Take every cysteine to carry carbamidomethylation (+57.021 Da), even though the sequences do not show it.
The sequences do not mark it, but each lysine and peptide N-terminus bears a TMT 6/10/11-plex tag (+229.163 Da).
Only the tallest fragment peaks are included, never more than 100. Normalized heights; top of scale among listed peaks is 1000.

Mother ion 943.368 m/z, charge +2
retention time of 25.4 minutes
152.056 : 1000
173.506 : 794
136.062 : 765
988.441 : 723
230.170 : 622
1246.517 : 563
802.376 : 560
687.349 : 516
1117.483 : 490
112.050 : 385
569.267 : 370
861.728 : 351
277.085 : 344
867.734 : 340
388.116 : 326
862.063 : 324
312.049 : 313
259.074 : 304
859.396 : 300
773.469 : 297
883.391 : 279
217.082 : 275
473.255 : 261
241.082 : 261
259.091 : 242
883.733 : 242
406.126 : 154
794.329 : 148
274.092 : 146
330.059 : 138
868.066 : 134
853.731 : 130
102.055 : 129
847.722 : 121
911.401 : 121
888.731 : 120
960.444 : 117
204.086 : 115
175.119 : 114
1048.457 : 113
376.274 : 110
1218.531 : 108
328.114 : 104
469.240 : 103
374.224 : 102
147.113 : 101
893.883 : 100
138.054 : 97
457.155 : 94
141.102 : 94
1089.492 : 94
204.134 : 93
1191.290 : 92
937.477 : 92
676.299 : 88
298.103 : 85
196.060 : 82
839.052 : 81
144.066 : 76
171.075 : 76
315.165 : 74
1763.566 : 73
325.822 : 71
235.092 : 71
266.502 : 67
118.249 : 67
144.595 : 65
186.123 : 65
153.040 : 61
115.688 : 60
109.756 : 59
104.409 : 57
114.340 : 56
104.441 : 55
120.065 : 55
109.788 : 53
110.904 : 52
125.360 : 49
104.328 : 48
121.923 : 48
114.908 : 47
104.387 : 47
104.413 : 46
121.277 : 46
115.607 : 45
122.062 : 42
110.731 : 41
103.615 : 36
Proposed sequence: SGPTDDGEEEM[Oxidation]EEDT (0.99)
Modified residues: oxidation on M11
Theoretical neutral mass: 1884.7258 Da
Cleavages seen: 9 of 14
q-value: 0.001
Termini: one end was not made by the enzyme
Stretches of unproven order: S1-G2, P3-D5, M11-E13
Peak identities:
120.07 → y1
235.09 → y2
374.22 → b2
687.35 → b5
802.38 → b6
859.40 → b7
988.44 → b8
1117.48 → b9
1246.52 → b10
102.06 → y1-H2O
217.08 → y2-H2O
960.44 → a8
1089.49 → a9
1218.53 → a10
388.12 → internal EEM[Oxidation]-H2O
406.13 → internal EEM[Oxidation]
230.17 → tag ion

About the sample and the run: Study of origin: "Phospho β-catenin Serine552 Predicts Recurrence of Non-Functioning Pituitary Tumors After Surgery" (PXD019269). Organism(s): Homo sapiens. Experimental condition: material: pituitary tumour tissue; clinical group: non-functioning pituitary tumour; extract: TiO2 phosphopeptide enrichment; tmt channels: non-invasive/non-recurrent (126), invasive (127, 129), recurrent (130); fraction: bRPLC fraction 7. Proteins were digested with trypsin. For these measurements the instrument was LTQ Orbitrap and fragmentation was done by HCD.